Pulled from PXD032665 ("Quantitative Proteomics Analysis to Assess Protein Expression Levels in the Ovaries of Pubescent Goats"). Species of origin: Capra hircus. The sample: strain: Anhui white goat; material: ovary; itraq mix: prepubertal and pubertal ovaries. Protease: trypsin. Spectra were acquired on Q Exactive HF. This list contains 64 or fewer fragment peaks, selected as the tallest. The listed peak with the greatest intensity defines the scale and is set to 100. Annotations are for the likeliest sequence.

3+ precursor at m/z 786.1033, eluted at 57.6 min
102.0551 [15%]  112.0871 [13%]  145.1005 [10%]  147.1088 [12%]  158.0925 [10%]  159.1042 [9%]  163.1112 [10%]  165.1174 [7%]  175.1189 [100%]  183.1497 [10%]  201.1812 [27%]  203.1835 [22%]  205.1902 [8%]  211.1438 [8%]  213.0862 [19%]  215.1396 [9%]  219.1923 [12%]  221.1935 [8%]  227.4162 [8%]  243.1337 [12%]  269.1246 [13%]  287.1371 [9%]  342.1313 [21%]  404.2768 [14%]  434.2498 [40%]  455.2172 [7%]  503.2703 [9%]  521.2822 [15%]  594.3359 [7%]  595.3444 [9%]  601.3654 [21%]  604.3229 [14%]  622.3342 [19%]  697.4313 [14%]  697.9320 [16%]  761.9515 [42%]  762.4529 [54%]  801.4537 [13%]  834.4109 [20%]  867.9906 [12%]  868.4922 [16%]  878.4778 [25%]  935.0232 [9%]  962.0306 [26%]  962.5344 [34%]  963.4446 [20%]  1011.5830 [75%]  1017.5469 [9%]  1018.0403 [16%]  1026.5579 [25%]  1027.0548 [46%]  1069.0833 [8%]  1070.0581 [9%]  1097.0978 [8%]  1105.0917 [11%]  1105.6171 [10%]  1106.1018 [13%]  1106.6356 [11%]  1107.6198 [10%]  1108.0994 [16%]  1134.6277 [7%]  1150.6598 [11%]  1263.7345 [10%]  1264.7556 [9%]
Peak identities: y(1) = 175.1189 | y(5) = 601.3654 | y(7) = 801.4537 | y(9) = 1011.5830 | y(12)(2+) = 697.4313 | y(13)(2+) = 761.9515 | y(15)(2+) = 867.9906 | y(17)(2+) = 962.0306 | b(1) = 434.2498 | b(2) = 521.2822 | b(3) = 622.3342 | b(5) = 834.4109 | b(6) = 963.4446 | b(13)(2+) = 878.4778 | b(14)(2+) = 935.0232 | y(1)-17 = 158.0925 | y(2)-17 = 287.1371 | y(10)-17 = 1150.6598 | y(11)-17 = 1263.7345 | b(2)-18 = 503.2703 | b(3)-18 = 604.3229 | a(3) = 594.3359 | internal PL-28 = 183.1497 | internal PL = 211.1438 | internal PD = 213.0862 | internal EL-28 = 215.1396 | internal EL = 243.1337 | internal PDE = 342.1313 | internal PDEL = 455.2172 | internal PLAELA = 595.3444 | immonium E = 102.0551 | immonium R-17 = 112.0871 | y(12)(2+) iso1 = 697.9320 | y(13)(2+) iso1 = 762.4529 | y(15)(2+) iso1 = 868.4922 | y(17)(2+) iso1 = 962.5344
Putative IDs:
1) [iTRAQ8plex]-ESTPDELLRPLAELALER (prob. 0.99)
Elemental formula: C96[13C]7H174N27[15N]O34 | Monoisotopic mass: 2355.2952 Da | Precursor error: -3.0 ppm | Backbone bonds with an ion: 10 of 17 | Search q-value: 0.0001